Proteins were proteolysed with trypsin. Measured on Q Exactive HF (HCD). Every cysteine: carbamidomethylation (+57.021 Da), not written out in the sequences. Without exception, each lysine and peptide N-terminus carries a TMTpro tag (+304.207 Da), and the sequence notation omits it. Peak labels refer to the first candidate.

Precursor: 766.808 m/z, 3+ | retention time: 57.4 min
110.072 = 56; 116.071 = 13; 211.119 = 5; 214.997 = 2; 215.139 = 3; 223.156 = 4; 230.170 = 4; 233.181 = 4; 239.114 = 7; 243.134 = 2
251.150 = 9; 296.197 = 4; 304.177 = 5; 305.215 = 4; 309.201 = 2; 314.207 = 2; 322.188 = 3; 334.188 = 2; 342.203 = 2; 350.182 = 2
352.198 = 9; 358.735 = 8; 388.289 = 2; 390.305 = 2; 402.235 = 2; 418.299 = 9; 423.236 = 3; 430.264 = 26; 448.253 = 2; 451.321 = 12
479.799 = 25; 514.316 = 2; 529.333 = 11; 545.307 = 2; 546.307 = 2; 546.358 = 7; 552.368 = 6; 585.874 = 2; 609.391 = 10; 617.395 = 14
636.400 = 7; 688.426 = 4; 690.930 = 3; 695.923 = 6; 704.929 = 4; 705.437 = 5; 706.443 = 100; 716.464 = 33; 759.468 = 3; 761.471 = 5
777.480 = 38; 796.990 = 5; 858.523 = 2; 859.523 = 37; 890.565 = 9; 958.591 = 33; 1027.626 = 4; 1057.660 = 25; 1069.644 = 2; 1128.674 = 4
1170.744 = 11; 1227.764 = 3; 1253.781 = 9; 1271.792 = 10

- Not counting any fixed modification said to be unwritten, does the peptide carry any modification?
  Yes, modified as follows: methylation on E5.

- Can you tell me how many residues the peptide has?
  Length: 16 residues.

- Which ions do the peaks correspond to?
  y1 451.321; y2 552.368; y3 609.391; y4 706.443; y5 777.480; y6 890.565; y7 1027.626; y7(2+) 514.316; y8 1128.674; b1 418.299; b2 546.358; b3 617.395; b4 716.464; b5 859.523; b6 958.591; b7 1057.660; b8 1170.744; b9 1271.792; b10(2+) 704.929; b11(2+) 761.471; b12(2+) 796.990; y4-H2O 688.426; y5-H2O 759.468; b2-NH3 529.333; b9-H2O 1253.781; b10-H2O(2+) 695.923; a1 390.305; internal TH-CO 211.119; internal IT 215.139; internal HL-CO 223.156; internal TH 239.114; internal VE[Methyl] 243.134; internal HL 251.150; internal VIT-H2O 296.197; internal VIT 314.207; internal HLA 322.188; internal ITH-H2O 334.188; internal VE[Methyl]V 342.203; internal ITH 352.198; internal THLA 423.236; Imm-H 110.072; cleaved tag 305.215

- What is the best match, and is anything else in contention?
  LQAVE[Methyl]VVITHLAPGTK - 90%